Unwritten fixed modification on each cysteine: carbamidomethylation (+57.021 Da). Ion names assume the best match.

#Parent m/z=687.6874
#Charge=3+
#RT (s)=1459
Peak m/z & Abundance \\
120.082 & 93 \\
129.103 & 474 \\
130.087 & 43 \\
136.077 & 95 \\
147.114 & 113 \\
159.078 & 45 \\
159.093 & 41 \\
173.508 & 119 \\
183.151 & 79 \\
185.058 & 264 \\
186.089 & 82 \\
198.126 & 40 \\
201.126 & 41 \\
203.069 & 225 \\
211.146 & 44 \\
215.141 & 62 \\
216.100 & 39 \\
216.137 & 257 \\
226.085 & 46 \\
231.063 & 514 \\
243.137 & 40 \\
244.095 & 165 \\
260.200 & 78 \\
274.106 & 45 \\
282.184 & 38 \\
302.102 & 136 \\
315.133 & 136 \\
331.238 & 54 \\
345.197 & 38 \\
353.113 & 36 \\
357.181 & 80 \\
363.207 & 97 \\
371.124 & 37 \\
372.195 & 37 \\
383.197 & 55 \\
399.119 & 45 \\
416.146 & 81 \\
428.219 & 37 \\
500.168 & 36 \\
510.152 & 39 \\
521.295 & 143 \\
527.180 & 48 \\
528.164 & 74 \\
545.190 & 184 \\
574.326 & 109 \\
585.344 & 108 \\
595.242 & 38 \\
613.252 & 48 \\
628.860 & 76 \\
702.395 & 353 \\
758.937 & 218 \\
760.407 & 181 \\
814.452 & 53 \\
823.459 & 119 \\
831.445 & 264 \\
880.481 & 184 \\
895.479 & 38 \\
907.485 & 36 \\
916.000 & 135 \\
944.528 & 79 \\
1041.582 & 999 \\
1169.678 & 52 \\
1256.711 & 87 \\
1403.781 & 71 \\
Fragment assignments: 147.114 [y1 +K] | 260.200 [y2 +L] | 331.238 [y3 +A] | 574.326 [y5 +NE] | 760.407 [y6 +W] | 831.445 [y7 +A] | 944.528 [y8 +I] | 1041.582 [y9 +P] | 521.295 [y9^2+] | 1169.678 [y10 +K] | 585.344 [y10^2+] | 1256.711 [y11 +S] | 628.860 [y11^2+] | 1403.781 [y12 +F] | 702.395 [y12^2+] | 758.937 [y13^2+ +I] | 823.459 [y14^2+ +E] | 880.481 [y15^2+ +N] | 916.000 [y16^2+ +A] | 231.063 [b2 +DD] | 302.102 [b3 +A] | 416.146 [b4 +N] | 545.190 [b5 +E] | 129.103 [y1-H2O] | 130.087 [y1-NH3] | 372.195 [y6-NH3^2+] | 814.452 [y14-H2O^2+] | 907.485 [y16-NH3^2+] | 399.119 [b4-NH3] | 527.180 [b5-H2O] | 528.164 [b5-NH3] | 203.069 [a2] | 274.106 [a3] | 183.151 [PI-CO internal] | 186.089 [AN internal] | 198.126 [SK-H2O internal] | 211.146 [PI internal] | 215.141 [EI-CO internal] | 216.100 [NE-CO internal] | 216.137 [SK internal] | 226.085 [NE-H2O internal] | 243.137 [EI internal] | 244.095 [NE internal] | 282.184 [PIA internal] | 315.133 [ANE internal] | 345.197 [FSK-H2O internal] | 357.181 [NEI internal] | 363.207 [FSK internal] | 428.219 [ANEI internal] | 120.082 [imm F] | 159.093 [imm W]
Suggested sequence: DDANEIFSKPIAWNEALK
Assignment confidence: near certain
Modified residues: none; Formula: C93H141N23O30; Monoisotopic mass: 2060.0215 Da; Mass error: +9.2 ppm; Share of listed intensity explained: 88%; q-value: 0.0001; Order taken from the database: N14-E15

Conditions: The biological material was derived from Saccharomyces cerevisiae. Experimental condition: method: nano C18 LC, Orbitrap Fusion DDA, label-free. The proteins had been digested by trypsin. Method used for fragmentation: HCD.